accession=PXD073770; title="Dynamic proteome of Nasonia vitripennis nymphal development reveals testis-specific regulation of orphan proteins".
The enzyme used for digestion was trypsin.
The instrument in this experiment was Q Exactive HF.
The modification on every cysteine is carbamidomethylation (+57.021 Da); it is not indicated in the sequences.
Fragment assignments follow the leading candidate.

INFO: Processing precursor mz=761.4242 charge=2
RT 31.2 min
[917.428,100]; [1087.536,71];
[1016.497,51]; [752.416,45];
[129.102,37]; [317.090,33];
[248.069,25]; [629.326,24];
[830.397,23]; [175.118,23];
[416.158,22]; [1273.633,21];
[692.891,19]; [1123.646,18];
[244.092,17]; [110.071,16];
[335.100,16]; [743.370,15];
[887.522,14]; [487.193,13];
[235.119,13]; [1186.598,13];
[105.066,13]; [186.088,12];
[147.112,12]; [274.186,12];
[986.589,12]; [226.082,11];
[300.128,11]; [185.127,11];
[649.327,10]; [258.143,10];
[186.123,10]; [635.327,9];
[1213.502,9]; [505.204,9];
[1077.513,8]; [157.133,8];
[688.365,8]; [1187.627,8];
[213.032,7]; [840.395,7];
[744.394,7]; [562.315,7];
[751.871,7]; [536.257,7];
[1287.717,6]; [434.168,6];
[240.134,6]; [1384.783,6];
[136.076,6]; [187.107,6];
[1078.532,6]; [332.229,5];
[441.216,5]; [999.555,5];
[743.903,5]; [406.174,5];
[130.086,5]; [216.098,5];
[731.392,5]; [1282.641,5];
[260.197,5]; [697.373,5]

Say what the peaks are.
precursor-H2O++ 752.42 | y1-H2O 129.10 | y10 1123.65 | Imm-H 110.07 | y8 887.52 | b2 186.09 | y1 147.11 | y9 986.59 | b3 300.13 | b6 635.33 | b10 1077.51 | b13++ 688.37 | b5 536.26 | y3 332.23 | y1-NH3 130.09 | b7-NH3 731.39

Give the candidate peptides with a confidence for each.
ANNVHVLAEEIGKK
Match probability: 99%
Likely interfering peptide: SCSVAVSSNPEEVR, 2+, precursor 760.85. Ions: y1 175.12 | b2 248.07 | y2 274.19 | b3 335.10 | b4 434.17 | b5 505.20 | y5 629.33 | y6 743.37 | y7 830.40 | y8 917.43 | y9 1016.50 | y10 1087.54 | y11 1186.60 | y12 1273.63